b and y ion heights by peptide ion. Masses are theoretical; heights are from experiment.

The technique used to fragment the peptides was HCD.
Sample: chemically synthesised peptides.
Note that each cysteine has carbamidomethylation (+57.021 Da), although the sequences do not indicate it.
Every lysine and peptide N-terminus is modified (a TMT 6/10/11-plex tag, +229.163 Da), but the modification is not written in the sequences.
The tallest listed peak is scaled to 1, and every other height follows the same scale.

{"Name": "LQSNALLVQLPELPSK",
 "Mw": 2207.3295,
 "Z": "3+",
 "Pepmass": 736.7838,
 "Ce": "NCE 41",
 "masses": [280.684, 343.254, 376.276, 450.274, 463.308, 471.313, 558.345, 560.361, 672.388, 673.445, 743.425, 802.487, 856.509, 899.540, 969.593, 1012.624, 1068.661, 1196.720],
 "heights": [0.080, 0.110, 0.320, 0.020, 0.130, 0.090, 0.050, 1.000, 0.220, 0.170, 0.760, 0.050, 0.830, 0.390, 0.450, 0.030, 0.120, 0.060],
 "annotation": ["y3²⁺", "b1", "y1", "y6²⁺", "y2", "b2", "b3", "y3", "b4", "y4", "b5", "y5", "b6", "y6", "b7", "y7", "b8", "b9"]}

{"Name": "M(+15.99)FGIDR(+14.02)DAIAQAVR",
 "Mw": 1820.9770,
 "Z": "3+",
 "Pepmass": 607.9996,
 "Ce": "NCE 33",
 "masses": [175.119, 274.187, 329.206, 345.224, 377.206, 473.283, 490.265, 507.296, 544.320, 547.779, 583.297, 639.839, 649.862, 657.404, 675.358, 694.380, 723.397, 728.441, 739.387, 774.906, 809.406, 824.440, 843.468],
 "heights": [0.660, 0.070, 0.050, 0.060, 0.080, 0.170, 0.080, 1.000, 0.330, 0.170, 0.060, 0.140, 0.110, 0.190, 0.170, 0.050, 0.260, 0.300, 0.230, 0.310, 0.130, 0.140, 0.250],
 "annotation": ["y1", "y2", "y6²⁺", "y3", "b1", "y4", "b6²⁺", "y9²⁺", "y5", "b7²⁺", "b8²⁺", "b9²⁺", "y12²⁺", "y6", "b10²⁺", "b4", "y13²⁺", "y7", "b11²⁺", "b12²⁺", "b5", "b13²⁺", "y8"]}

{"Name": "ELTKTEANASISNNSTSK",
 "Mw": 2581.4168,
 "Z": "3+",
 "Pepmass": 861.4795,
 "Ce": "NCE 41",
 "masses": [359.213, 376.276, 463.308, 465.805, 472.297, 516.329, 564.355, 573.345, 580.850, 616.369, 651.387, 673.390, 708.909, 752.425, 765.430, 808.967, 852.483, 879.473, 909.504, 930.602, 966.505, 1031.650, 1079.589, 1160.693, 1166.621, 1231.730, 1237.659, 1345.773],
 "heights": [0.660, 0.510, 0.650, 0.150, 0.300, 0.160, 0.440, 0.190, 0.660, 0.450, 0.560, 1.000, 0.520, 0.520, 0.240, 0.040, 0.040, 0.170, 0.030, 0.060, 0.410, 0.050, 0.060, 0.110, 0.080, 0.050, 0.030, 0.080],
 "annotation": ["b1", "y1", "y2", "b4²⁺", "b2", "b5²⁺", "y3", "b3", "b6²⁺", "b7²⁺", "y4", "b8²⁺", "b9²⁺", "b10²⁺", "y5", "b11²⁺", "b12²⁺", "y6", "b13²⁺", "b4", "y7", "b5", "y8", "b6", "y9", "b7", "y10", "b8"]}

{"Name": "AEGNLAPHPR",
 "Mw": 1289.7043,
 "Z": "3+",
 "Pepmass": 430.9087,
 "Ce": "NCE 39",
 "masses": [175.119, 205.119, 253.645, 272.172, 301.207, 409.231, 430.250, 487.271, 506.283, 577.320, 601.314, 690.405, 714.398, 785.435],
 "heights": [0.110, 0.050, 0.060, 0.360, 0.080, 0.100, 0.140, 0.220, 0.680, 0.090, 1.000, 0.010, 0.130, 0.020],
 "annotation": ["y1", "y3²⁺", "y4²⁺", "y2", "b1", "y3", "b2", "b3", "y4", "y5", "b4", "y6", "b5", "b6"]}

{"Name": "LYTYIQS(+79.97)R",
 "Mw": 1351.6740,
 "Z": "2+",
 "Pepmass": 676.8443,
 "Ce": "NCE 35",
 "masses": [175.119, 343.254, 506.318, 607.365, 770.429, 883.513, 1011.571],
 "heights": [0.450, 0.880, 0.420, 0.820, 1.000, 0.620, 0.110],
 "annotation": ["y1", "b1", "b2", "b3", "b4", "b5", "b6"]}

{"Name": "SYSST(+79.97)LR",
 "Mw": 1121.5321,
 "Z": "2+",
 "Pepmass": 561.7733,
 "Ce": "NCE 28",
 "masses": [175.119, 288.203, 317.202, 480.266, 567.298, 654.330, 835.344, 948.428],
 "heights": [0.370, 1.000, 0.040, 0.030, 0.050, 0.030, 0.020, 0.020],
 "annotation": ["y1", "y2", "b1", "b2", "b3", "b4", "b5", "b6"]}

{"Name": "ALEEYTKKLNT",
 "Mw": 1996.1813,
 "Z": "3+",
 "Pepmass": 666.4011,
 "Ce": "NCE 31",
 "masses": [301.207, 414.291, 531.358, 543.334, 581.882, 647.376, 663.413, 672.377, 704.450, 727.935, 792.456, 826.005, 835.440, 848.998, 1061.708],
 "heights": [0.500, 0.273, 0.136, 0.500, 0.227, 0.454, 1.000, 0.636, 0.273, 0.591, 0.591, 0.091, 0.136, 0.818, 0.091],
 "annotation": ["b1", "b2", "y5²⁺", "b3", "y6²⁺", "b7²⁺", "y7²⁺", "b4", "y4", "y8²⁺", "y9²⁺", "b8²⁺", "b5", "y10²⁺", "y5"]}

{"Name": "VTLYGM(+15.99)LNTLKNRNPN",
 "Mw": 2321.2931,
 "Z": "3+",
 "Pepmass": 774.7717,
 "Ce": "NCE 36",
 "masses": [133.061, 230.114, 329.239, 344.156, 430.286, 486.283, 500.258, 542.825, 543.370, 593.349, 614.300, 650.370, 706.434, 706.912, 763.455, 890.472, 910.491, 947.014, 971.558, 997.538, 1185.690, 1299.733],
 "heights": [0.042, 0.634, 1.000, 0.099, 0.563, 0.070, 0.127, 0.253, 0.591, 0.155, 0.211, 0.155, 0.366, 0.183, 0.549, 0.042, 0.141, 0.042, 0.141, 0.085, 0.070, 0.070],
 "annotation": ["y1", "y2", "b1", "y3", "b2", "y6²⁺", "y4", "y7²⁺", "b3", "y8²⁺", "y5", "y9²⁺", "b4", "y10²⁺", "b5", "y13²⁺", "b6", "y14²⁺", "y6", "y15²⁺", "y8", "y9"]}

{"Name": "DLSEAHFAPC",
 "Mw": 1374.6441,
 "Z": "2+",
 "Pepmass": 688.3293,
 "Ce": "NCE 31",
 "masses": [179.048, 276.101, 345.197, 347.138, 441.730, 458.281, 515.264, 545.313, 550.782, 599.309, 674.356, 745.393, 882.452, 1029.520, 1100.557],
 "heights": [0.110, 1.000, 0.020, 0.170, 0.830, 0.020, 0.480, 0.020, 0.460, 0.020, 0.130, 0.420, 0.260, 0.250, 0.340],
 "annotation": ["y1", "y2", "b1", "y3", "b6²⁺", "b2", "b7²⁺", "b3", "b8²⁺", "b9²⁺", "b4", "b5", "b6", "b7", "b8"]}

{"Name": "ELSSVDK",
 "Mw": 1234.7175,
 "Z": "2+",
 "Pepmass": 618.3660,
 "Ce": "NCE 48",
 "masses": [359.213, 376.276, 472.297, 491.303, 559.329, 590.371, 646.361, 677.403, 745.429, 764.435, 860.456, 877.519],
 "heights": [1.000, 0.650, 0.300, 0.190, 0.290, 0.090, 0.280, 0.080, 0.050, 0.120, 0.120, 0.070],
 "annotation": ["b1", "y1", "b2", "y2", "b3", "y3", "b4", "y4", "b5", "y5", "b6", "y6"]}